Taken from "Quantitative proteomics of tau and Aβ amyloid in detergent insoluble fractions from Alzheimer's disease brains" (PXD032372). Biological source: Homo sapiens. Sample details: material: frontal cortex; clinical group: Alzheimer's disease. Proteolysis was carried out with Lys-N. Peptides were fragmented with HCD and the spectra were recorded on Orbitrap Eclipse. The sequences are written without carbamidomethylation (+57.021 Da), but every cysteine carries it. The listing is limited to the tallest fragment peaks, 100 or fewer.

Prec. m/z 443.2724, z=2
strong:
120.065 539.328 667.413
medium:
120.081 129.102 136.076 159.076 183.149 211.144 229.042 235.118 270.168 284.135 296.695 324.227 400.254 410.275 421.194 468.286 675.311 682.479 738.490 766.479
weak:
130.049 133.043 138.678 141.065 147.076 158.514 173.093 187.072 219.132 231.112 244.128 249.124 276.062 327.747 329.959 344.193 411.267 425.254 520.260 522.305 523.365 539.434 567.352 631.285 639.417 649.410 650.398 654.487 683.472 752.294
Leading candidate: KAPIISGVT (prob. 98%)
Modified residues: none
Formula: C40H72N10O12
Calculated mass: 884.5331 Da
Share of listed intensity explained: 30%
Backbone bonds with an ion: 3 of 8
Protein: Tubulin polymerization-promoting protein (TPPP, O94811)
Protein positions: 147-155
Organism: Homo sapiens
Observed mass: 884.530 Da
Labelled peaks: y1 at 120.065, y2 at 219.132, SGV internal at 244.128, b6-H2O++ at 296.695, PII internal at 324.227, b4 at 410.275, PIISGV internal at 567.352, a7 at 639.417, b7 at 667.413, a8 at 738.490, b8 at 766.479